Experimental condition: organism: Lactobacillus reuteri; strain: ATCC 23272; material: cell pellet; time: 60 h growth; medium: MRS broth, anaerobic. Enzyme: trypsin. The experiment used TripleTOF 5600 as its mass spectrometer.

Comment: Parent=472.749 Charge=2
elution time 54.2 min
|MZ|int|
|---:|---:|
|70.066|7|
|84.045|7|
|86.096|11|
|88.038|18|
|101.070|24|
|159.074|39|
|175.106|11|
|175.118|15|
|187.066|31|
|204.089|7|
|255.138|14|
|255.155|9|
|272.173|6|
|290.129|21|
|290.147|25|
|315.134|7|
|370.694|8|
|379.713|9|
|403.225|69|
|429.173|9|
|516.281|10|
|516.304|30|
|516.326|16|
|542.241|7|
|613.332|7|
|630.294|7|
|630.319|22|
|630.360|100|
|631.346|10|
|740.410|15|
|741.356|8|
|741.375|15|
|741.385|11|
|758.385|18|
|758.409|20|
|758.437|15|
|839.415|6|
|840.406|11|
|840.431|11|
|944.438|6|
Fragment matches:
y(1) +R	175.12
y(2) +D	290.15
y(3) +L	403.23
y(4) +L	516.30
y(5) +N	630.36
y(6) +Q	758.41
y(6)++	379.71
b(2) +DA	187.07
b(3) +Q	315.13
b(4) +N	429.17
b(5) +L	542.24
y(5)-NH3	613.33
y(6)-H2O	740.41
y(6)-NH3	741.39
y(6)-H2O++	370.69
a(1)	88.04
a(2)	159.07
Imm-Q-NH3	84.05
Imm-L/I	86.10
Imm-Q	101.07
Best match: DAQNLLDR
Chance of being right: 0.99
Mods: none
Formula: C38H65N13O15
Monoisotopic mass: 943.4723 Da
Bond coverage: 6 of 7
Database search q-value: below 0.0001
Source protein: Serine hydroxymethyltransferase (glyA, A5VIP9)
Precursor neutral mass: 943.483 Da